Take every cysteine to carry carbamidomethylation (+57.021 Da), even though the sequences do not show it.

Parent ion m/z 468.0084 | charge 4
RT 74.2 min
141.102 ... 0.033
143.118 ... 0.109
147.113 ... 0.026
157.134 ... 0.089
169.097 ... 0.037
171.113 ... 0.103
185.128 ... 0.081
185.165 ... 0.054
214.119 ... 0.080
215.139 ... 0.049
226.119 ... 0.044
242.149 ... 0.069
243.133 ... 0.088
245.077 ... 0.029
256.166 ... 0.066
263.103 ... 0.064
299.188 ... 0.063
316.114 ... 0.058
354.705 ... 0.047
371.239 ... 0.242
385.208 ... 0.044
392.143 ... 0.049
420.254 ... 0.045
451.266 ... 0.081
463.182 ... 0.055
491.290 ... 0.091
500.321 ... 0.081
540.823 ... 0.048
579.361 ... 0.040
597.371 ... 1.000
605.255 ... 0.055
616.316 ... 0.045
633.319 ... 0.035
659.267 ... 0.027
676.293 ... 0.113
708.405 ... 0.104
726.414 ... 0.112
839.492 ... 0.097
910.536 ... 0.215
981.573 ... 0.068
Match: NVFDEAIVAALEPPQKK (near certain, 99%)
Chemical formula: C85H137N21O26
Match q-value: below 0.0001
Protein: Cell division control protein 42 homolog (SMACR_02216, A0A8S8ZPY8)
Protein's organism: Sordaria macrospora
Matched peaks: 143.118 int VA-CO | 147.113 y1 | 157.134 int AI-CO | 171.113 int VA | 185.128 int AI | 214.119 b2 | 215.139 int LE-CO | 226.119 int PQ | 242.149 y4-NH3^2+ | 243.133 int LE | 245.077 int DE | 256.166 int AAL | 263.103 int FD | 299.188 y5^2+ | 316.114 int DEA | 354.705 y6-H2O^2+ | 385.208 int AALE | 392.143 int FDE | 420.254 y7^2+ | 451.266 int PPQK | 463.182 int FDEA | 491.290 y9^2+ | 500.321 y4 | 540.823 y10^2+ | 597.371 y5 | 605.255 b5 | 659.267 b6-NH3 | 676.293 b6 | 708.405 y6-H2O | 726.414 y6 | 839.492 y7 | 910.536 y8 | 981.573 y9

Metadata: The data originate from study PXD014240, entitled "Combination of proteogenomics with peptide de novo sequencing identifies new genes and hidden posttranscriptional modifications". Source organism: Sordaria macrospora. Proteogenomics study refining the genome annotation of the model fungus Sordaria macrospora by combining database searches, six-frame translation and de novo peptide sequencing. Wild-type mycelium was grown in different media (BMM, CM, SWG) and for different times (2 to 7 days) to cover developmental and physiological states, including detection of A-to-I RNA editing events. Recorded for this sample: strain: R19027 (wild type); genotype: wild type; genome: PRJNA391581; material: mycelium; time: 7 days; medium: BMM liquid medium; method: trypsin digestion, pH 8. The proteins were cleaved with trypsin.